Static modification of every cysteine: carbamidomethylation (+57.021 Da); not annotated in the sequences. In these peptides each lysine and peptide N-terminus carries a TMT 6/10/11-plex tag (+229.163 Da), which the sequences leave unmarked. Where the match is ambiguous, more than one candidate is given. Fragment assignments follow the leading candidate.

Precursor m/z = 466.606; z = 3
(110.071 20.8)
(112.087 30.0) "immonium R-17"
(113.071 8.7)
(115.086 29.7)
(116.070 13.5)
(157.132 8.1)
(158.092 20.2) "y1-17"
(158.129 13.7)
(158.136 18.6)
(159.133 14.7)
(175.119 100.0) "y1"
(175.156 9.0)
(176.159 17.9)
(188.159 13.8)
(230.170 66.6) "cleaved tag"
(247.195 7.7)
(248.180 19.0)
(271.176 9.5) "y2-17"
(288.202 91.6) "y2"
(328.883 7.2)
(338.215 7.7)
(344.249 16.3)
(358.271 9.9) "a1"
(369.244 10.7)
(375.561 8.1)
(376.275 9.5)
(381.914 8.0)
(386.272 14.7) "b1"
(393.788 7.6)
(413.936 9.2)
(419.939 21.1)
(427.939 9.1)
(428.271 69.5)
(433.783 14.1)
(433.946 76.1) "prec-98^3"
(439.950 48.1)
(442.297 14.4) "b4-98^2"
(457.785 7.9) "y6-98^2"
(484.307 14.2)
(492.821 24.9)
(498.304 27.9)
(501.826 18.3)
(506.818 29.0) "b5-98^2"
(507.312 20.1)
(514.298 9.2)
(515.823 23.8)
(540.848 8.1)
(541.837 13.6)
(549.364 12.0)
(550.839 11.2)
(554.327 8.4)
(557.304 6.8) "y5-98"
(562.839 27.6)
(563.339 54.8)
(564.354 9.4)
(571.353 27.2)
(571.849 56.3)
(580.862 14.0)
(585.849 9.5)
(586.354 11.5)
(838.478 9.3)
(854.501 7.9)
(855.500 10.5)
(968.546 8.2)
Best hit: RKAS(ph)ELR, 99%
Molecular formula: C51[13C]8H107N16[15N]2O18P
Theoretical neutral mass: 1396.7957 Da
Explained intensity: 35%
Bond coverage: 3 of 6
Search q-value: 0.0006
Taxon: Homo sapiens
Order not shown by the fragments: K2-E5

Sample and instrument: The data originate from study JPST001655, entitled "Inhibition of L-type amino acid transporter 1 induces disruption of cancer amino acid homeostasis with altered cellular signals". This sample is of Homo sapiens origin. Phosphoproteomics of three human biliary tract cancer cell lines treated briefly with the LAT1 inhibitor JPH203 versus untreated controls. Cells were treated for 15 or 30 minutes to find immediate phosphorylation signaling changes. Experimental condition: material: biliary tract cancer cells; strain: KKU-213; time: 30 min; extract: Fe(III)-IMAC phosphopeptide enrichment. Cleavage enzyme: trypsin. Instrument of acquisition: Q Exactive.